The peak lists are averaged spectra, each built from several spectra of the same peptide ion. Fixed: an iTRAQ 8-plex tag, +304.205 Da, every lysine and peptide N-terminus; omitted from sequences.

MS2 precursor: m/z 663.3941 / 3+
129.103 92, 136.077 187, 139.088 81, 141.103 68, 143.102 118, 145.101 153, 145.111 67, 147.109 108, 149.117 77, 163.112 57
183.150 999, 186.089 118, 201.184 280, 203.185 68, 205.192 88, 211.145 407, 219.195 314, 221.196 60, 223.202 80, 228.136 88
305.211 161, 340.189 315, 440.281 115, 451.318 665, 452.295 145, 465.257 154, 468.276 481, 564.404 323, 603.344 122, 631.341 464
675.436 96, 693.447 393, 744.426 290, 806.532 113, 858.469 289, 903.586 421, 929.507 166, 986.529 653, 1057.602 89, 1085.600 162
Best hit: YYLNAGVPIEIK (0.99)
Modified residues: only the fixed ones
Monoisotopic mass: 1987.1604 Da
Explained intensity: 80%
Bonds covered: 11 of 11
Protein match: Universal stress protein E (uspE, P0AAC0)
Location: 78-89
Explained peaks: 136.08 -> immonium Y; 183.15 -> internal PI-CO; 186.09 -> internal NA; 211.15 -> internal PI; 228.14 -> internal LN; 305.21 -> intact tag; 340.19 -> internal PIE; 440.28 -> a1; 451.32 -> y1; 452.30 -> y5^2+; 468.28 -> b1; 564.40 -> y2; 603.34 -> a2; 631.34 -> b2; 675.44 -> y3-H2O; 693.45 -> y3; 744.43 -> b3; 806.53 -> y4; 858.47 -> b4; 903.59 -> y5; 929.51 -> b5; 986.53 -> b6; 1057.60 -> a7; 1085.60 -> b7

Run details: The sample analysed here came from Escherichia coli. Fragmentation used: HCD.